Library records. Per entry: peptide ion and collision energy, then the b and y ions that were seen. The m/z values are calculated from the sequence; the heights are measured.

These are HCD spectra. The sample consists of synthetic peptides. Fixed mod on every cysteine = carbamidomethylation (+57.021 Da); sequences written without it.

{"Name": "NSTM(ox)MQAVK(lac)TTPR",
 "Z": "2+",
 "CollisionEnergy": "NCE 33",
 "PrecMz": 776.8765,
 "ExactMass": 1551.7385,
 "moz": [175.119, 202.082, 272.172, 303.130, 373.219, 450.165, 474.267, 540.247, 552.297, 674.383, 773.452, 844.489, 972.547, 1103.588, 1250.623, 1351.671],
 "abundance": [293, 169, 252, 65, 193, 119, 355, 49, 39, 640, 501, 999, 709, 818, 154, 87],
 "ann": ["y1", "b2", "y2", "b3", "y3", "b4", "y4", "b9²⁺", "y9²⁺", "y5", "y6", "y7", "y8", "y9", "y10", "y11"]}

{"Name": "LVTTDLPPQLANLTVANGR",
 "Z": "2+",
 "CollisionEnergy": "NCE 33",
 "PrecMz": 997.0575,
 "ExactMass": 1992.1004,
 "moz": [175.119, 213.160, 232.140, 314.207, 346.183, 417.220, 516.289, 530.282, 617.337, 627.352, 675.878, 730.421, 844.464, 915.501, 1028.585, 1156.643, 1253.696, 1350.749, 1463.833, 1578.860],
 "abundance": [60, 89, 16, 51, 17, 61, 34, 59, 51, 88, 658, 36, 61, 100, 98, 23, 232, 999, 62, 36],
 "ann": ["y1", "b2", "y2", "b3", "y3", "y4", "y5", "b5", "y6", "y12²⁺", "y13²⁺", "y7", "y8", "y9", "y10", "y11", "y12", "y13", "y14", "y15"]}

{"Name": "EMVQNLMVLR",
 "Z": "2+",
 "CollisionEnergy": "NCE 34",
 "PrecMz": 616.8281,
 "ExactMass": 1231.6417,
 "moz": [175.119, 261.090, 288.203, 360.159, 387.271, 437.252, 488.217, 518.312, 631.396, 745.439, 873.497, 972.566],
 "abundance": [535, 574, 422, 40, 342, 29, 31, 504, 380, 972, 999, 587],
 "ann": ["y1", "b2", "y2", "b3", "y3", "y7²⁺", "b4", "y4", "y5", "y6", "y7", "y8"]}

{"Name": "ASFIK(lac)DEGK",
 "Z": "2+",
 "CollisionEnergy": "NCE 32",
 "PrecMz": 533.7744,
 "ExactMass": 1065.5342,
 "moz": [147.113, 159.076, 204.134, 306.145, 310.176, 333.177, 381.206, 432.211, 448.204, 454.740, 648.320, 761.404, 908.472, 995.504],
 "abundance": [819, 999, 183, 83, 21, 199, 112, 193, 200, 54, 653, 647, 248, 119],
 "ann": ["y1", "b2", "y2", "b3", "b5²⁺", "y3", "y6²⁺", "b7²⁺", "y4", "y7²⁺", "y5", "y6", "y7", "y8"]}

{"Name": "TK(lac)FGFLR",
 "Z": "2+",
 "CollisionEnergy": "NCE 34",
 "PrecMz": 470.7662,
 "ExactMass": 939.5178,
 "moz": [175.119, 288.203, 302.171, 420.242, 435.271, 449.239, 492.293, 639.361, 839.477],
 "abundance": [170, 40, 116, 20, 29, 21, 305, 999, 115],
 "ann": ["y1", "y2", "b2", "y6²⁺", "y3", "b3", "y4", "y5", "y6"]}

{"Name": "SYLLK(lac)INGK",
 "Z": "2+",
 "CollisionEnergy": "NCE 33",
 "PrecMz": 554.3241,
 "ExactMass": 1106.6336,
 "moz": [147.113, 204.134, 216.134, 251.103, 318.177, 364.187, 372.734, 429.276, 431.261, 631.377, 744.461, 857.545],
 "abundance": [215, 241, 28, 999, 528, 320, 63, 68, 548, 834, 929, 755],
 "ann": ["y1", "y2", "y4²⁺", "b2", "y3", "b3", "y6²⁺", "y7²⁺", "y4", "y5", "y6", "y7"]}